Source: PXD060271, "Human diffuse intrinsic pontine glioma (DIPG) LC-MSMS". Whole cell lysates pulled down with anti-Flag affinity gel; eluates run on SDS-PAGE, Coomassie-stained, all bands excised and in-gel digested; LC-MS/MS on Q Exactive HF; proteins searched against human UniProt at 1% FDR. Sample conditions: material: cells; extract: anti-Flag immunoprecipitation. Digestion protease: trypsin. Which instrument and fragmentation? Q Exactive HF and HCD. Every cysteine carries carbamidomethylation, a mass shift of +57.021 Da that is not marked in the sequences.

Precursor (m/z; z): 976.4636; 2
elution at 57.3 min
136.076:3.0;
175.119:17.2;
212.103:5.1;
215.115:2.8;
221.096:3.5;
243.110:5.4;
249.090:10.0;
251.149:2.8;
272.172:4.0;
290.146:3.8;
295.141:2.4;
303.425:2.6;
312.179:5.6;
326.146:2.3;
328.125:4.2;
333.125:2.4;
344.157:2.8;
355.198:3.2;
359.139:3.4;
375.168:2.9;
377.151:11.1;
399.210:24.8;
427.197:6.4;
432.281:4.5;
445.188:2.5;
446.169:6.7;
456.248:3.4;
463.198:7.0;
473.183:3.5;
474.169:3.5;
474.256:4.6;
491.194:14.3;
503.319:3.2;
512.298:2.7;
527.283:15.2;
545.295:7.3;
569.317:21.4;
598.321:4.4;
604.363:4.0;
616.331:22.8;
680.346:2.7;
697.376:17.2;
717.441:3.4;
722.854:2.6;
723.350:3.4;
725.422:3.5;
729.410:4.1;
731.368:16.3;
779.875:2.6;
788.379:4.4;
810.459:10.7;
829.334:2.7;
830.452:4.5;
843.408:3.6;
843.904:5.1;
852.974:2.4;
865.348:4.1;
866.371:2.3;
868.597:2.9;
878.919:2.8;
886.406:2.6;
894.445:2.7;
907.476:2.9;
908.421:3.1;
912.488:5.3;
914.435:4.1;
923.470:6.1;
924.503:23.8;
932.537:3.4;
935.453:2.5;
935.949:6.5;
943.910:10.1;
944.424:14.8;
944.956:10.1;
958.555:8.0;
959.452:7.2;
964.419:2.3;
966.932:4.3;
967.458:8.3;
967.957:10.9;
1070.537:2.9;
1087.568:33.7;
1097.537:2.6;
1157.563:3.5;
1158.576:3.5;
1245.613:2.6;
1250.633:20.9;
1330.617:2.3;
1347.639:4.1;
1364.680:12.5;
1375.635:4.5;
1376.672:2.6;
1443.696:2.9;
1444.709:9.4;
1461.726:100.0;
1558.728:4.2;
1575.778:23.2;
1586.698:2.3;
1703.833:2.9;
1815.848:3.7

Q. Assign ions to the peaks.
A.
136.076	immonium Y
175.119	y1
212.103	int(NP)
215.115	int(QN-CO)
221.096	a2
243.110	int(QN)
249.090	b2
312.179	y2
326.146	int(NPN)
344.157	int(TQN)
359.139	b3-H2O
375.168	int(PNY)
377.151	b3
399.210	y3
427.197	b4-CH4SO
463.198	a4
473.183	b4-H2O
474.169	b4-NH3
491.194	b4
512.298	y4
569.317	y5
680.346	y6-NH3
697.376	y6
722.854	y12-NH3(2+)
723.350	y12-NH3(2+) iso1
731.368	y12(2+)
779.875	y13-NH3(2+)
810.459	y7
843.408	y14-H2O(2+)
843.904	y14-NH3(2+)
865.348	b7
907.476	y8-NH3
924.503	y8
964.419	b8-CH4SO
967.458	prec-H2O(2+)
967.957	prec-H2O(2+) iso1
1070.537	y9-NH3
1087.568	y9
1250.633	y10
1347.639	y11-NH3
1364.680	y11
1444.709	y12-NH3
1461.726	y12
1575.778	y13
1703.833	y14

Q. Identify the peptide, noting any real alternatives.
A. M(ox)TQNPNYYNLQGISHR (confidence 0.99)

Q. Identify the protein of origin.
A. U5 small nuclear ribonucleoprotein 200 kDa helicase (SNRNP200, O75643), residues 1764 to 1779.

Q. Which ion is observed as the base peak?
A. m/z 1461.726 corresponds to y12, i.e. the last 12 residues (PNYYNLQGISHR), charge 1+.